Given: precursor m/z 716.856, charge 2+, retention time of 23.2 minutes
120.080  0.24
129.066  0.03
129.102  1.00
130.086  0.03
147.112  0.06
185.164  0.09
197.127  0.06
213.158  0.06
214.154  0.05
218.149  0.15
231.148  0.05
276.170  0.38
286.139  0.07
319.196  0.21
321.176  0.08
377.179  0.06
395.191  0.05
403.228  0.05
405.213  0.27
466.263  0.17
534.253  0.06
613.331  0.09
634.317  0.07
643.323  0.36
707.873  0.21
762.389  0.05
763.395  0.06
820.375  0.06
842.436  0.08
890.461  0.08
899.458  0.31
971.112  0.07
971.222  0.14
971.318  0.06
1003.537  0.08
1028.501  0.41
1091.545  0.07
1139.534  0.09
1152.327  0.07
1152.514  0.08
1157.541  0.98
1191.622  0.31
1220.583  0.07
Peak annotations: 147.112 -> y1 +K; 218.149 -> y2 +A; 319.196 -> y3 +T; 466.263 -> y4 +F; 613.331 -> y5 +F; 842.436 -> y7 +TQ; 899.458 -> y8 +G; 1028.501 -> y9 +E; 1157.541 -> y10 +E; 643.323 -> y11^2+ +K; 276.170 -> b2 +FK; 405.213 -> b3 +E; 534.253 -> b4 +E; 820.375 -> b7 +GTQ; 129.102 -> y1-H2O; 130.086 -> y1-NH3; 1139.534 -> y10-H2O; 634.317 -> y11-H2O^2+; 377.179 -> int. TQF; 120.080 -> immonium F
Peptide call: FKEEGTQFFTAK, 99%
Elemental formula: C67H97N15O20 | Calculated monoisotopic mass: 1431.7034 Da | Backbone bonds with an ion: 10 of 11 | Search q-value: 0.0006 | Protein match: Chaperone protein DnaJ (SS50377_16409, V6LGZ6) | Residues: 314-325 | Organism: Spironucleus salmonicida | Neutral mass: 1431.697 Da | Order taken from the database: T6-Q7

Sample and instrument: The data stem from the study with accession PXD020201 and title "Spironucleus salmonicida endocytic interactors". Sample origin: Spironucleus salmonicida. Recorded for this sample: extract: native anti-HA co-immunoprecipitation eluate. Protease for the digest: trypsin. Instrument for these spectra: Orbitrap Fusion Lumos.